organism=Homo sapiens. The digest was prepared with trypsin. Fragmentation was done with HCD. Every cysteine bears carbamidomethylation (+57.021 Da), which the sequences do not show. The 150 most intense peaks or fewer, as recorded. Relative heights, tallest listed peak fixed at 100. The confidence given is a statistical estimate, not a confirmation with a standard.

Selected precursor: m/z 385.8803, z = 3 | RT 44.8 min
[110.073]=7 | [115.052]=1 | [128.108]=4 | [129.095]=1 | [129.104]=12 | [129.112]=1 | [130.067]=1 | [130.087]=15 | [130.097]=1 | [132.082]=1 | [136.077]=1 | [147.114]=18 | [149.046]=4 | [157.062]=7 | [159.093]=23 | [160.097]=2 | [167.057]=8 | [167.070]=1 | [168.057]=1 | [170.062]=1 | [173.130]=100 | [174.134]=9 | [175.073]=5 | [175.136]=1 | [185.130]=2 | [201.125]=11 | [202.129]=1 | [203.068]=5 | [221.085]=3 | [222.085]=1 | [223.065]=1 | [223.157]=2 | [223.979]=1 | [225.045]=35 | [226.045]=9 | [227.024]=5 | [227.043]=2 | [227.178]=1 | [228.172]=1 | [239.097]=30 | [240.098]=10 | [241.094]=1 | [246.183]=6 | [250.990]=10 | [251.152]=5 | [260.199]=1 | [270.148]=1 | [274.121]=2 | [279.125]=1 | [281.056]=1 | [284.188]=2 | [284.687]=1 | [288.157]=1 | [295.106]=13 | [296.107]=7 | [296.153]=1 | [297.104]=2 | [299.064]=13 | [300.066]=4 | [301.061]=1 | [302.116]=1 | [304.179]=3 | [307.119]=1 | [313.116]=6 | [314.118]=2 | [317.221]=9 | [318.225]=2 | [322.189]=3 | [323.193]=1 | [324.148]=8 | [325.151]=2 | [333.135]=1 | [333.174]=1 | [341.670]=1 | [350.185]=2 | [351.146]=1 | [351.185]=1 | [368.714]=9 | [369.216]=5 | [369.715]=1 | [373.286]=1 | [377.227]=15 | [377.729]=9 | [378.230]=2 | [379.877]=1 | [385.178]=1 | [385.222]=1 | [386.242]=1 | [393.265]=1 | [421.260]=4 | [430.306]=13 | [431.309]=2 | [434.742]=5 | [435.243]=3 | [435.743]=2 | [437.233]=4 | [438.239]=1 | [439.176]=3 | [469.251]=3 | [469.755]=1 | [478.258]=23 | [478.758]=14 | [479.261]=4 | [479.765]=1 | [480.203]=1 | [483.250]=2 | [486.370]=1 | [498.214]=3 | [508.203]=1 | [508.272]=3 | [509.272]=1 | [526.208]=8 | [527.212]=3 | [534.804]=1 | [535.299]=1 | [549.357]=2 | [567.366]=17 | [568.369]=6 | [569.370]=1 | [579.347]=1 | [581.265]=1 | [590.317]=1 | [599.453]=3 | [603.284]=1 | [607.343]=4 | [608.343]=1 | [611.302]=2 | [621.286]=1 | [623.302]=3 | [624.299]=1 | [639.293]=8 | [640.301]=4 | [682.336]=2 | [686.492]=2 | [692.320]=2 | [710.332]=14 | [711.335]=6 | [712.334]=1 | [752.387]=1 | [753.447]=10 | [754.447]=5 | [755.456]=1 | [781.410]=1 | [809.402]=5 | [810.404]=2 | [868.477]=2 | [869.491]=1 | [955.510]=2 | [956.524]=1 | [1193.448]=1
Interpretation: SLSDWHLAVK, 0.99
Modified residues: none
Molecular formula: C53H82N14O15
Monoisotopic mass: 1154.6084 Da
Mass error: +9.2 ppm
Intensity explained: 61%
Bond coverage: 9 of 9
Protein match: Ubiquitin-like protein 7 (UBL7, Q96S82)
Position in protein: 2-11
Observed mass: 1154.619 Da
Order taken from the database: none
Fragment ions:
ion	m/z
imm(H)	110.073
y1-H2O	129.104
y1-NH3	130.087
y1	147.114
imm(W)	159.093
imm(W) isotope	160.097
a2	173.130
a2 isotope	174.134
int(SD-CO)	175.073
a2 2nd isotope	175.136
int(LA)	185.130
b2	201.125
b2 isotope	202.129
int(SD)	203.068
int(HL-CO)	223.157
y2-H2O	228.172
y2	246.183
int(HL)	251.152
b3-H2O	270.148
int(DW-CO)	274.121
y5++	284.188
y5++ isotope	284.687
b3	288.157
int(WH-CO)	296.153
int(DW)	302.116
y3	317.221
y3 isotope	318.225
int(HLA)	322.189
int(HLA) isotope	323.193
int(WH)	324.148
int(WH) isotope	325.151
y6-NH3++	368.714
y6-NH3++ isotope	369.216
y6-NH3++ 2nd isotope	369.715
y6++	377.227
y6++ isotope	377.729
y6++ 2nd isotope	378.230
precursor-H2O+++	379.877
int(HLAV)	421.260
y4	430.306
y4 isotope	431.309
y7++	434.742
y7++ isotope	435.243
y7++ 2nd isotope	435.743
int(WHL)	437.233
int(WHL) isotope	438.239
int(DWH)	439.176
y8-H2O++	469.251
y8-H2O++ isotope	469.755
y8++	478.258
y8++ isotope	478.758
y8++ 2nd isotope	479.261
y8++ 3rd isotope	479.765
int(WHLA)	508.272
int(WHLA) isotope	509.272
int(SDWH)	526.208
int(SDWH) isotope	527.212
y9++	534.804
y5	567.366
y5 isotope	568.369
y5 2nd isotope	569.370
y6	753.447
y6 isotope	754.447
y6 2nd isotope	755.456
y7	868.477
y8	955.510